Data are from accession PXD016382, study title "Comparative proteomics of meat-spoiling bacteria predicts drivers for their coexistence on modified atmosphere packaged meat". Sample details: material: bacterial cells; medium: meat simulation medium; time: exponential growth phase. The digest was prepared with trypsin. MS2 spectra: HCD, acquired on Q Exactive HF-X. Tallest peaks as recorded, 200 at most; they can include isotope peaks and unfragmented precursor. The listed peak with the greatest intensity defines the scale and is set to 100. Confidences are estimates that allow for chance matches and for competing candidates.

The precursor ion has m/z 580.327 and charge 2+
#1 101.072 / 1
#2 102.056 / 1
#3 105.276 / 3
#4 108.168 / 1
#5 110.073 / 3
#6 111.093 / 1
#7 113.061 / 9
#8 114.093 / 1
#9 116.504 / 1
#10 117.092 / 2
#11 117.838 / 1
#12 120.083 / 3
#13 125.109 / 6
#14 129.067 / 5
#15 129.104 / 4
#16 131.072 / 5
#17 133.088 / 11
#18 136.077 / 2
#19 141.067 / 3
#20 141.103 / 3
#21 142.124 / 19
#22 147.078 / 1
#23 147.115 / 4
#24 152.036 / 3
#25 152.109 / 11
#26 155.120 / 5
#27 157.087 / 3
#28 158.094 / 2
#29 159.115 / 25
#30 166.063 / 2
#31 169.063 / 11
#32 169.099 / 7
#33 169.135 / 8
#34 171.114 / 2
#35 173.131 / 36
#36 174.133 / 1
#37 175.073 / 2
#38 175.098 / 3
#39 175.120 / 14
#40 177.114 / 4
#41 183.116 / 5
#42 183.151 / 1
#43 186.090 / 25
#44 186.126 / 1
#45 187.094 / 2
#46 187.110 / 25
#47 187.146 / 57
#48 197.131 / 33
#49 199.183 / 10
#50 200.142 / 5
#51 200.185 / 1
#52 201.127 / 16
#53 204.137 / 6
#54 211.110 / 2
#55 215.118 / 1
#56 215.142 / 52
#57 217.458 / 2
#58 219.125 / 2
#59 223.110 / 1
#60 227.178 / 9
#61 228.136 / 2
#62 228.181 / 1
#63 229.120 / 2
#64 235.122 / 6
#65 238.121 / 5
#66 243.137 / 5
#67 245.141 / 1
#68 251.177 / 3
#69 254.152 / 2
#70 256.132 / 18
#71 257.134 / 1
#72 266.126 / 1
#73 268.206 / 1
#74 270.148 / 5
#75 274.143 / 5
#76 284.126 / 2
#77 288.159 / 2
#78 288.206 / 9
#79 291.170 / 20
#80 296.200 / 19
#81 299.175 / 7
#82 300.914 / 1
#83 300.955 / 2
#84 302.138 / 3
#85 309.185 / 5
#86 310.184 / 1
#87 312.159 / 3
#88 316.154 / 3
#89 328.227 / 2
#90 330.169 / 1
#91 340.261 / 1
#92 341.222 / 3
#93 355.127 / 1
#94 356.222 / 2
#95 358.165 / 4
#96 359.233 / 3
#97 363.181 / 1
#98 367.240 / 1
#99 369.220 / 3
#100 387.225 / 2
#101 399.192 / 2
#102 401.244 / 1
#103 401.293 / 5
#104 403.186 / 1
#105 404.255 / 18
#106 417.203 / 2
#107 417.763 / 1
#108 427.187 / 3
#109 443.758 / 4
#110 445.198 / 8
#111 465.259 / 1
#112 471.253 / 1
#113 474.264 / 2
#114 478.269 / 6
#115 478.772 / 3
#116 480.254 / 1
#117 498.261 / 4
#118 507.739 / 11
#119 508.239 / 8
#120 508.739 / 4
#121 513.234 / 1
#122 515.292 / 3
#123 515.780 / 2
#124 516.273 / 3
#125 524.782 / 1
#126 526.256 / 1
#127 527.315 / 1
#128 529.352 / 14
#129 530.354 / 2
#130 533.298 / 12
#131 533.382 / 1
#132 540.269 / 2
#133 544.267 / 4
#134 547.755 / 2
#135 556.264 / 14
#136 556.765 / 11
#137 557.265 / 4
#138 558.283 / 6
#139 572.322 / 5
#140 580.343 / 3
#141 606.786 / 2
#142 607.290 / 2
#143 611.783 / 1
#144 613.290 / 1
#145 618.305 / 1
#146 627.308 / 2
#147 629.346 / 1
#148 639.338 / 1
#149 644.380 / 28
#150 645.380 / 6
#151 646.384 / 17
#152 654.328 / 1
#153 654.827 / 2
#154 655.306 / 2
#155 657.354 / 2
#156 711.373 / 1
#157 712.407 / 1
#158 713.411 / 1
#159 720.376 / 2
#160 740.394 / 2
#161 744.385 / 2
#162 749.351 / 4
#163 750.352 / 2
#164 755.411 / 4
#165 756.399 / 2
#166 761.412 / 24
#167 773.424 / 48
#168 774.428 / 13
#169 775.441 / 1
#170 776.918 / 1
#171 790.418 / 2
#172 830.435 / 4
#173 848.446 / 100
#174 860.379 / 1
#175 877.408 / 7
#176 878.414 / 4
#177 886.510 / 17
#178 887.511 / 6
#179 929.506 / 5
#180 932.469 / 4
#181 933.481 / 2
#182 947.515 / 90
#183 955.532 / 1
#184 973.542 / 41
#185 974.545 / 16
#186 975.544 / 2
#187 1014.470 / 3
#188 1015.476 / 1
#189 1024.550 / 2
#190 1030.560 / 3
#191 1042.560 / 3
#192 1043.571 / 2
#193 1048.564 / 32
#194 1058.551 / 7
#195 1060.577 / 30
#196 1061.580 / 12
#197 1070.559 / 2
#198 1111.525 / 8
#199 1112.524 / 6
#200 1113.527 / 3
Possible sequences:
1) VSSLEDQLLR [0.99]
Mods: none
Formula: C49H86N14O18
Monoisotopic mass: 1158.6245 Da
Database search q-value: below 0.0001
Residues the ladder does not order: none
Fragment annotation:
ion	m/z
Q immonium	101.07
E immonium	102.06
y1-NH3	158.09
a2	159.12
b2-H2O	169.10
y1	175.12
b2	187.11
b3-H2O	256.13
b3-H2O 13C	257.13
int(SSL-H2O)	270.15
b3	274.14
int(SSL)	288.16
y2	288.21
int(SLE-H2O)	312.16
int(SLE)	330.17
int(LED)	358.17
a4	359.23
b4-H2O	369.22
b4	387.23
y3	401.29
int(SSLE)	417.20
y7++	443.76
int(SLED)	445.20
y8-H2O++	478.27
y8-H2O++ 13C	478.77
b5-H2O	498.26
b5	516.27
y4	529.35
y4 13C	530.35
b6-H2O	613.29
y5	644.38
y5 13C	645.38
y6-H2O	755.41
y6-NH3	756.40
y6	773.42
y6 13C	774.43
y7	886.51
y7 13C	887.51
y8-H2O	955.53
y8	973.54
y8 13C	974.55
y8 13C2	975.54
y9-H2O	1042.56
y9-H2O 13C	1043.57
y9	1060.58
y9 13C	1061.58
Looks chimeric with: GQLILTPHQMEWQR, charge 3, m/z 579.64; its peaks: b2 186.09, b3 299.18, y4 618.31, y5 749.35, y6 877.41, y7 1014.47, y8 1111.53